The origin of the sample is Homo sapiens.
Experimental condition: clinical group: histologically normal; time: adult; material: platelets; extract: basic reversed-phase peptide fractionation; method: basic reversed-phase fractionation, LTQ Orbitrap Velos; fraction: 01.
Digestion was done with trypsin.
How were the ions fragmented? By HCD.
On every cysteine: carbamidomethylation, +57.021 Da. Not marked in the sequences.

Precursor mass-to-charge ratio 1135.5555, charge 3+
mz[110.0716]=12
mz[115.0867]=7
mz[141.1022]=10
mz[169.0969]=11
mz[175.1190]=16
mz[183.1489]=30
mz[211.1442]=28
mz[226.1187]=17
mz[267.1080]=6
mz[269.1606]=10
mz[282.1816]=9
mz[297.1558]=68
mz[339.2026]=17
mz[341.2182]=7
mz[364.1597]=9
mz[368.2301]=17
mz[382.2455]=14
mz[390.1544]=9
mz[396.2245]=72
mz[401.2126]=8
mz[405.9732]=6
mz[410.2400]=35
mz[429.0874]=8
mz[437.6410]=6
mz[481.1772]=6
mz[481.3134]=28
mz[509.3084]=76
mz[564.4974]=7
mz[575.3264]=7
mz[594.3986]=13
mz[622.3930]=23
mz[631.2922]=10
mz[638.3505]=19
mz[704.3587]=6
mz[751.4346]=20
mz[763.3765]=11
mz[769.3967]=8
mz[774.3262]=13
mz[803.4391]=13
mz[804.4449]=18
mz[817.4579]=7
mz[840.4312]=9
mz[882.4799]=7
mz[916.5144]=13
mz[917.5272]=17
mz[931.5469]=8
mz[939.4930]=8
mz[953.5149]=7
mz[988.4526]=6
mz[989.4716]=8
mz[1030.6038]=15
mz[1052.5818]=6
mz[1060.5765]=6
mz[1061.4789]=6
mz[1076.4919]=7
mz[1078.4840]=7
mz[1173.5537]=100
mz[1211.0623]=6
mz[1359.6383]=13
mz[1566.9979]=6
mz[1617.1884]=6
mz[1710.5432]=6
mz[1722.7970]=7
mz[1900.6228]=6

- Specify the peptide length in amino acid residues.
  A total of 31 residues.

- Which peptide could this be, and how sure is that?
  IPAGAVLEMAVGALHHDPEHWPSPETFNPER
Assignment confidence: almost certain, 99%

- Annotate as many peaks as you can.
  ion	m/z
y1	175.1190
y3	401.2126
y6	763.3765
y8	989.4716
y9	1076.4919
y10	1173.5537
y11	1359.6383
y14	1722.7970
b2	211.1442
b3	282.1816
b4	339.2026
b5	410.2400
b6	509.3084
b7	622.3930
b8	751.4346
b9	882.4799
b10	953.5149
b11	1052.5818
a2	183.1489
a5	382.2455
a6	481.3134
a7	594.3986
int PA-CO	141.1022
int PA	169.0969
int PAG	226.1187
int EH	267.1080
int PAGA	297.1558
int GAVL	341.2182
int PEH	364.1597
int HHD	390.1544
int PAGAV	396.2245
imm. H	110.0716